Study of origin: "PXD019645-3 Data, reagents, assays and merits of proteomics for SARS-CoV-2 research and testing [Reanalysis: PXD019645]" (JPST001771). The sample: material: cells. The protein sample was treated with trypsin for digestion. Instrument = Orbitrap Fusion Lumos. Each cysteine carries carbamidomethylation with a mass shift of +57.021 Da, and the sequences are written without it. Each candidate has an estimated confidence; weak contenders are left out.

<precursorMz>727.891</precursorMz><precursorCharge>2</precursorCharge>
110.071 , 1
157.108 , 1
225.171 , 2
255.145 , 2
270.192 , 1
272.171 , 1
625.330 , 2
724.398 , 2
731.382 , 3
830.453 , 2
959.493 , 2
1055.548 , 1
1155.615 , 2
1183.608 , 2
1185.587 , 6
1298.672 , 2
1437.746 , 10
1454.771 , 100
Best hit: RLPEEVPSFQPR [0.99]
Calculated mass: 1453.7678 Da; Order taken from the database: P3-E4, P7-F9, P11-R12
Peak assignments: 272.171 -> y2 | 731.382 -> y6 | 830.453 -> y7 | 959.493 -> y8 | 1185.587 -> y10 | 1298.672 -> y11 | 270.192 -> b2 | 625.330 -> b5 | 724.398 -> b6 | 1055.548 -> b9 | 1183.608 -> b10 | 157.108 -> y1-H2O | 255.145 -> y2-NH3 | 1155.615 -> a10 | 1454.771 -> precursor